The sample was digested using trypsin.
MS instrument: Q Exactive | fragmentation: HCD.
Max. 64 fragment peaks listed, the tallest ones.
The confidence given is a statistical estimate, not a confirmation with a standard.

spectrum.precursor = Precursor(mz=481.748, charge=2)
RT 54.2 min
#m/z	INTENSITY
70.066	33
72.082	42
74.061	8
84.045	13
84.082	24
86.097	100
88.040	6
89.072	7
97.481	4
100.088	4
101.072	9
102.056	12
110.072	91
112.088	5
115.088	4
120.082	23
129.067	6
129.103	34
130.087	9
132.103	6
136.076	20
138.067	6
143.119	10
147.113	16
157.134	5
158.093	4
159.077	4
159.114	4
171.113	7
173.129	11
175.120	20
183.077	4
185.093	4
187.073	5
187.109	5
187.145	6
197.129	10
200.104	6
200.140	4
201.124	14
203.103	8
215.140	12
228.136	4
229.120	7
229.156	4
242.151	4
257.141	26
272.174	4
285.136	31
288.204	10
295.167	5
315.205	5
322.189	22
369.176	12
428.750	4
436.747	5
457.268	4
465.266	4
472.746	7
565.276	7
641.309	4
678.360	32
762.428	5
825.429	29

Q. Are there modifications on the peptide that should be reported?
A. No, none.

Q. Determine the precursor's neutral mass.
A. (m/z − 1.00728) × 2 = 961.481 Da.

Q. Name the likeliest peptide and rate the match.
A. HFLNEFR
Assignment confidence: good

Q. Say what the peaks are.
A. immonium L/I 86.097, immonium H 110.072, y5+ 678.360, b2+ 285.136, y6+ 825.429, a2+ 257.141, immonium F 120.082, y2+ 322.189, y1+ 175.120, immonium E-H2O 84.045, immonium E 102.056, y4+ 565.276, parent-H2O++ 472.746, immonium R-NH3 112.088, y1-NH3+ 158.093, b5+ 641.309, internal LN-CO 200.140, internal LN 228.136

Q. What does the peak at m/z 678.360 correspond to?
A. The annotation at m/z 678.360 is y5+, which stands for the last 5 residues (LNEFR), charge 1+.

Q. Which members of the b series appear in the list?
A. b2 and b5.

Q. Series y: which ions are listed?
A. y1, y2, y4, y5 and y6.